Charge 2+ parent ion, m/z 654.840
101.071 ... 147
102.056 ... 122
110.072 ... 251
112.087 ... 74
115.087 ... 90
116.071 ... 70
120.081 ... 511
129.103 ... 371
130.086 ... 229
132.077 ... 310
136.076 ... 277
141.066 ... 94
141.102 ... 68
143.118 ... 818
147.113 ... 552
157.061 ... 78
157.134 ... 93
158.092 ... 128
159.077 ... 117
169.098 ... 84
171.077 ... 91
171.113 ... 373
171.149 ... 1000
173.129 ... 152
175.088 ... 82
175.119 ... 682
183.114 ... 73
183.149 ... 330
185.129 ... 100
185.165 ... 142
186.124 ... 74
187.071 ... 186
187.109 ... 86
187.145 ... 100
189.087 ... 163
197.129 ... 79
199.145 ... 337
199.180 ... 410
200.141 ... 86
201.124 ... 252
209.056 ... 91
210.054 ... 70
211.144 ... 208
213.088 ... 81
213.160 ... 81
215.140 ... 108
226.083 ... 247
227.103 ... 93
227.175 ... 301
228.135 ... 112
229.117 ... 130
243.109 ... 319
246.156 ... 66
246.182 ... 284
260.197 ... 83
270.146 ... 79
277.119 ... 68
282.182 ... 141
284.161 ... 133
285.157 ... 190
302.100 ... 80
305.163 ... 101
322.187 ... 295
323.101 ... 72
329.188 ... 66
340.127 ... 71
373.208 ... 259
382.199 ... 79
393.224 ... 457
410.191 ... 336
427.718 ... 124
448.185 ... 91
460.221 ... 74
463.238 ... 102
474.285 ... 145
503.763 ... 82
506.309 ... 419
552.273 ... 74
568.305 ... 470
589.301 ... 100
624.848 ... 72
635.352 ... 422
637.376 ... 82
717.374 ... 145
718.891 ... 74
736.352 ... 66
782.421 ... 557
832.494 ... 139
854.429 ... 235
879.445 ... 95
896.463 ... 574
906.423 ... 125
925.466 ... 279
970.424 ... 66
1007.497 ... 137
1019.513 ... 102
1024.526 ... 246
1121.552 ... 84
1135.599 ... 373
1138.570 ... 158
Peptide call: GLNQNFELAFR 99%
Formula: C59H89N17O17
Calculated mass: 1307.6622 Da
Share of listed intensity explained: 33%
Cleavages seen: 9 of 10
Species: Caenorhabditis elegans
Precursor neutral mass: 1307.665 Da
Peak labels: Q immonium 101.071, E immonium 102.056, R-NH3 immonium 112.087, F immonium 120.081, a2 143.118, y1-NH3 158.092, b2 171.113, y1 175.119, b3 285.157, y2-NH3 305.163, y2 322.187, y3 393.224, y8-H2O++ 503.763, y4 506.309, y5 635.352, y6 782.421, y7-NH3 879.445, y7 896.463, y8-NH3 1007.497, y8 1024.526, y9 1138.570

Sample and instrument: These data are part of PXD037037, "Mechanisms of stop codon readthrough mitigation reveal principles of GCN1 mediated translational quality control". The study's record names Caenorhabditis elegans and Homo sapiens. Digest: trypsin. Fragment spectra were generated by HCD and measured on Q Exactive HF.